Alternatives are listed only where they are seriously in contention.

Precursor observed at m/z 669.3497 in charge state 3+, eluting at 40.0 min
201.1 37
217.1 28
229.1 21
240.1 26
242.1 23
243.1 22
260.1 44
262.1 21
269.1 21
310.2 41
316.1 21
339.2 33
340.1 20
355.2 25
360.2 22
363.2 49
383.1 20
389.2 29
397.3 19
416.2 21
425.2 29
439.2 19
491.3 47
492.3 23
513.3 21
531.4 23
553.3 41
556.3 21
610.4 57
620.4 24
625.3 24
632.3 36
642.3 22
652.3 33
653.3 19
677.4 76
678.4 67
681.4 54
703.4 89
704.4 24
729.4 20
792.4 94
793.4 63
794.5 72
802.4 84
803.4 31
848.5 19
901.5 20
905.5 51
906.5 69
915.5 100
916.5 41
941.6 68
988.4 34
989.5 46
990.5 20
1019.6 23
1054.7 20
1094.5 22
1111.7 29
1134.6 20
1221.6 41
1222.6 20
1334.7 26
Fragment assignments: 242.1 b2-H2O, 260.1 b2, 262.1 y2, 339.2 y5++, 363.2 y3, 389.2 b3, 491.3 y4, 556.3 b5-H2O, 677.4 y5, 792.4 y6, 905.5 y7, 988.4 b9
Candidates:
1) MQEKGVISDILDWKTSR (confident, 98%)
PTMs: none | Elemental formula: C87H144N24O28S | Cleavages seen: 9 of 16 | Protein match: Acetyl-CoA carboxylase 1 (ACACA, Q13085) | Organism: Homo sapiens | Stretches of unproven order: M1-Q2, K4-D9, S16-R17

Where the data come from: Source organism: Homo sapiens. Experimental condition: strain: HEK293A; material: cells; genotype: co-transfected NTD-RRP1B and CTD-PP1g split TurboID; treatment: biotin labeling; time: 4 h biotin labeling; extract: streptavidin affinity purification, on-bead digestion. The protease used was trypsin. The instrument in this experiment was LTQ Orbitrap; ions were fragmented by HCD. The fragment scans are low resolution (about ±0.5 m/z).